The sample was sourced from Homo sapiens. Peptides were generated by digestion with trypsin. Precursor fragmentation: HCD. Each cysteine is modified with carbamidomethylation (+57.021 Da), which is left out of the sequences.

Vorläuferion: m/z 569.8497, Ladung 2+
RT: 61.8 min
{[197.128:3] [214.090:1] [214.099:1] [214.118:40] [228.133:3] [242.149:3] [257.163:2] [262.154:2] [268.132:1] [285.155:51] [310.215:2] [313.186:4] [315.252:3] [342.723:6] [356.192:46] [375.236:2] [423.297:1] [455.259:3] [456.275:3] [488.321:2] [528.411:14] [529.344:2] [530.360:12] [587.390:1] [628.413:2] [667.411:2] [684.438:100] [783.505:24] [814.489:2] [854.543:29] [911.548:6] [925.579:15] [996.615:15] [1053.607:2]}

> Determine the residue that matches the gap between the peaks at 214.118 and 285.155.
The separation is 71.037, consistent with alanine (A) at residue mass 71.037.

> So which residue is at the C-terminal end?
R, that is, arginine.

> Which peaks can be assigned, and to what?
y3 375.236
y4 488.321
y5 587.390
y6 684.438
y6^2+ 342.723
y7 783.505
y8 854.543
y9 925.579
y10 996.615
b2 214.118
b3 285.155
b4 356.192
b5 455.259
y6-17 667.411
a3 257.163
VP internal 197.128
AAV internal 242.149
AAAV internal 313.186
PVII internal 423.297

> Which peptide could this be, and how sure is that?
[+43.0058]-VAAAVPVIISR
Assignment confidence: very strong, 99%